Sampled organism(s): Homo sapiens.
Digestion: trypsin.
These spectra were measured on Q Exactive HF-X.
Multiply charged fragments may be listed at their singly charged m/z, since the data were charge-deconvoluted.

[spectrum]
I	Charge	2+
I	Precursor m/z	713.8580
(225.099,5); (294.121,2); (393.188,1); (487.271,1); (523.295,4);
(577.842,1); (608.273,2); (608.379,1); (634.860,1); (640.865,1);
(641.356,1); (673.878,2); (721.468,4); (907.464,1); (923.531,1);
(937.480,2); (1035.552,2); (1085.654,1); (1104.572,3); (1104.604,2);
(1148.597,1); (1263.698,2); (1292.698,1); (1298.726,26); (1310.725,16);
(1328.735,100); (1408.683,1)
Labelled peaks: 608.379 = y5 | 721.468 = y6 | 923.531 = y8 | 1085.654 = y9 | 577.842 = y10-98^2 | 608.273 = b6-98 | 907.464 = b9-98 | 1148.597 = b11-98
Likeliest peptide: SSS(ph)R(+6)SDLSVIQR(+6)
Probability correct: 50%
Competing matches: S(ph)SSR(+6)SDLSVIQR(+6) (prob. 25%); SS(ph)SR(+6)SDLSVIQR(+6) (prob. 10%); anything else (prob. 15%)
Localization is not certain.
Species: Homo sapiens
Observed mass: 1425.701 Da